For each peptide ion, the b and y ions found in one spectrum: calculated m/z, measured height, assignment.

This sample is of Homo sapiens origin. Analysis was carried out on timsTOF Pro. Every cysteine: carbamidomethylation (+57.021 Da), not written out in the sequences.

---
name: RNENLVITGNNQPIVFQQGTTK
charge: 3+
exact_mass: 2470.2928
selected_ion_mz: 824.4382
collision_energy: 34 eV
x: [363.698,400.194,406.230,556.296,559.814,613.318,627.321,662.347,677.347,680.865,725.873,726.389,809.415,839.473,905.484,908.484,940.521,997.543,1021.568,1111.585,1112.577,1118.620,1225.628,1246.679,1353.687,1360.722]
rel: [0.49,0.40,0.28,0.39,1.00,0.64,0.20,0.05,0.67,0.64,0.64,0.53,0.94,0.38,0.61,0.31,0.05,0.49,0.25,0.22,0.15,0.26,0.15,0.23,0.31,0.23]
ion: ["b6 2+","b3","y4","b10 2+","y10 2+","b11 2+","b5","y6","b12 2+","y12 2+","b13 2+","b6","y7","b7","b16 2+","y8","b8","b9","y9","b10","b20 2+","y10","b11","y11","b12","y12"]

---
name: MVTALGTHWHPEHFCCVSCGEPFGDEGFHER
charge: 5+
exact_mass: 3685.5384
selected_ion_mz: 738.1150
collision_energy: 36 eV
x: [441.220,547.239,588.289,595.765,645.310,768.812,774.353,889.380,946.401,982.921,1093.470,1184.498,1190.522]
rel: [1.00,0.44,0.23,0.36,0.30,0.31,0.25,0.04,0.96,0.45,0.15,0.24,0.21]
ion: ["y3","y9 2+","y4","y10 2+","y5","y13 2+","y6","y7","y8","b16 2+","y9","b20 2+","y10"]

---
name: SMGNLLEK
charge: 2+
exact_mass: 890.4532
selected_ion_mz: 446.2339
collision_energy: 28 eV
x: [389.239,502.324,616.312,673.388,804.428]
rel: [1.00,0.93,0.85,0.82,0.76]
ion: ["y3","y4","b6","y6","y7"]

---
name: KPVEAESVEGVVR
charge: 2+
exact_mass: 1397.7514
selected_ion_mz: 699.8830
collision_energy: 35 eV
x: [325.223,430.277,454.266,525.303,559.320,658.388,745.420,874.463,945.500,1074.543,1125.579,1173.611,1270.664]
rel: [1.00,0.16,0.52,0.66,0.36,0.33,0.39,0.78,0.42,0.47,0.59,0.39,0.44]
ion: ["b3","y4","b4","b5","y5","y6","y7","y8","y9","y10","b11","y11","y12"]

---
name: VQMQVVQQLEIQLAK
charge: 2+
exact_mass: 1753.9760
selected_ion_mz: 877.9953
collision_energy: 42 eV
x: [228.134,331.234,359.175,459.293,487.233,572.377,586.302,685.370,701.419,813.429,814.503,941.487,942.562,1054.571,1070.620,1169.689,1183.614,1268.757,1396.816,1527.856]
rel: [1.00,0.41,0.59,0.52,0.63,0.49,0.50,0.57,0.33,0.34,0.41,0.13,0.11,0.43,0.37,0.37,0.17,0.24,0.49,0.21]
ion: ["b2","y3","b3","y4","b4","y5","b5","b6","y6","b7","y7","b8","y8","b9","y9","y10","b10","y11","y12","y13"]

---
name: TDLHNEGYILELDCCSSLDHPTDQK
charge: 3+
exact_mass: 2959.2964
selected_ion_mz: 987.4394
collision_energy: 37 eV
x: [588.299,699.849,710.310,725.358,838.356,840.385,902.877,930.395,1040.501,1043.479,1127.533,1187.010,1247.547,1287.563,1343.573,1513.717]
rel: [0.65,0.52,0.73,1.00,0.85,0.34,0.68,0.36,0.52,0.55,0.30,0.75,0.28,0.39,0.32,0.46]
ion: ["y5","b12 2+","b6","y6","y14 2+","y7","y15 2+","b8","y9","b9","y10","b20 2+","y21 2+","y11","b23 2+","b13"]

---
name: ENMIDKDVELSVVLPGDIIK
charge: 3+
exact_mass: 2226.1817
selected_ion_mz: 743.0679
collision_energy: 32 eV
x: [537.742,577.363,637.800,642.382,731.339,736.869,755.466,854.535,945.435,953.603,1074.477,1274.593,1373.662]
rel: [0.47,0.66,0.45,1.00,0.26,0.42,0.55,0.73,0.17,0.16,0.25,0.28,0.26]
ion: ["b9 2+","y11 2+","b11 2+","y6","b6","b13 2+","y7","y8","b8","y9","b9","b11","b12"]

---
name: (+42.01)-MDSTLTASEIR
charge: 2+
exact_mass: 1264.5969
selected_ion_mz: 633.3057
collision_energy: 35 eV
x: [288.203,289.085,376.117,417.246,477.165,504.278,575.315,676.362,789.446,890.494,977.526,1092.553]
rel: [0.26,0.26,0.19,0.21,0.20,0.35,0.71,1.00,0.43,0.19,0.39,0.21]
ion: ["y2","b2","b3","y3","b4","y4","y5","y6","y7","y8","y9","y10"]

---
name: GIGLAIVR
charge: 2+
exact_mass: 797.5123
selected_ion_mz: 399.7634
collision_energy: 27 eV
x: [387.271,458.309,571.393,628.414,741.498]
rel: [0.15,0.10,0.15,1.00,0.02]
ion: ["y3","y4","y5","y6","y7"]

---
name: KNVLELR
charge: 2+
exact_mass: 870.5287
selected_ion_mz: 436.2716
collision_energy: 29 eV
x: [288.203,417.246,455.298,530.330,584.340,629.398,743.441]
rel: [0.33,0.70,0.36,0.78,0.36,0.75,1.00]
ion: ["y2","y3","b4","y4","b5","y5","y6"]

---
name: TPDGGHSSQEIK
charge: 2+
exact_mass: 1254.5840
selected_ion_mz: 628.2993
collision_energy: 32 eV
x: [517.298,604.330,739.301,942.464,996.402,1057.491]
rel: [0.52,0.33,0.77,0.53,1.00,0.88]
ion: ["y4","y5","b8","y9","b10","y10"]

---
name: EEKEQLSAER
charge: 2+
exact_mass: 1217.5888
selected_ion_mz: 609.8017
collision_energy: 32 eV
x: [387.187,462.231,516.230,575.315,644.289,703.373,832.416,960.511]
rel: [1.00,0.69,0.82,0.59,0.69,0.76,0.91,0.70]
ion: ["b3","y4","b4","y5","b5","y6","y7","y8"]

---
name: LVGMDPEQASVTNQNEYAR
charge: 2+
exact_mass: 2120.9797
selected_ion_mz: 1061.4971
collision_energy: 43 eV
x: [409.219,516.249,538.262,652.305,742.344,780.363,894.406,941.440,995.454,1028.472,1181.555,1380.650,1470.689,1606.746]
rel: [1.00,0.99,0.96,0.36,0.69,0.90,0.66,0.66,0.70,0.48,0.51,0.78,0.59,0.34]
ion: ["y3","b5","y4","y5","b7","y6","y7","b9","y8","b10","y10","y12","b14","y14"]